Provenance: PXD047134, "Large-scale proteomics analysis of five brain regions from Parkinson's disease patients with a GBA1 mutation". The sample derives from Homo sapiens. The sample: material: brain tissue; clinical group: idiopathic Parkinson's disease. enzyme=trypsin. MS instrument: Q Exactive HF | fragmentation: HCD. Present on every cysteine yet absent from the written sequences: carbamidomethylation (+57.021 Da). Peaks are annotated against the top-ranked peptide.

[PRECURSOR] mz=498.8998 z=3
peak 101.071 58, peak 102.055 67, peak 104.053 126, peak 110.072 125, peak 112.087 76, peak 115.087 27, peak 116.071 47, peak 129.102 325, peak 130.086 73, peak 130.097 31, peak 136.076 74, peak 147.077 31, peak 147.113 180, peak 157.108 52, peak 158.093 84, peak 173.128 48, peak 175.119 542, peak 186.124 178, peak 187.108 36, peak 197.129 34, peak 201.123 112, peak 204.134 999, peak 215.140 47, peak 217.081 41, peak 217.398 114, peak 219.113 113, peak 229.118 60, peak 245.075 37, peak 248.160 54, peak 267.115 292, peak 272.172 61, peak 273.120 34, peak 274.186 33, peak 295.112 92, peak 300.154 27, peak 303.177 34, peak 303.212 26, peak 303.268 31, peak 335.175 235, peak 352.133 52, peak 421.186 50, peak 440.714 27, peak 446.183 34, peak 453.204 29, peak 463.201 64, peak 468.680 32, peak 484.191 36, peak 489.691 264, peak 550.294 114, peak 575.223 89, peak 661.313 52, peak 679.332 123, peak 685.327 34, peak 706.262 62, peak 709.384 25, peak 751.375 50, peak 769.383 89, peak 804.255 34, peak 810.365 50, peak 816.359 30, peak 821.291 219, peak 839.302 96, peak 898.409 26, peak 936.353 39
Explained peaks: 147.113 = y(1) +K, 248.160 = y(2) +T, 679.332 = y(6), 810.365 = y(7) +M, 186.124 = b(2) +GK, 685.327 = b(7), 816.359 = b(8) +M, 129.102 = y(1)-H2O, 130.086 = y(1)-NH3, 116.071 = y(2)-NH3++, 661.313 = y(6)-H2O, 101.071 = immonium Q, 102.055 = immonium E, 104.053 = immonium M
Sequences that fit:
- GKQQDGAMESSQTK [probable]
Modified residues: none
Elemental formula: C58H99N19O25S
Calculated monoisotopic mass: 1493.6780 Da
Share of listed intensity explained: 22%
Backbone bonds with an ion: 5 of 13
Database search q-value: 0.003
From protein: Plasma membrane calcium-transporting ATPase 3 (ATP2B3, Q16720)
Protein positions: 306-319
Species: Homo sapiens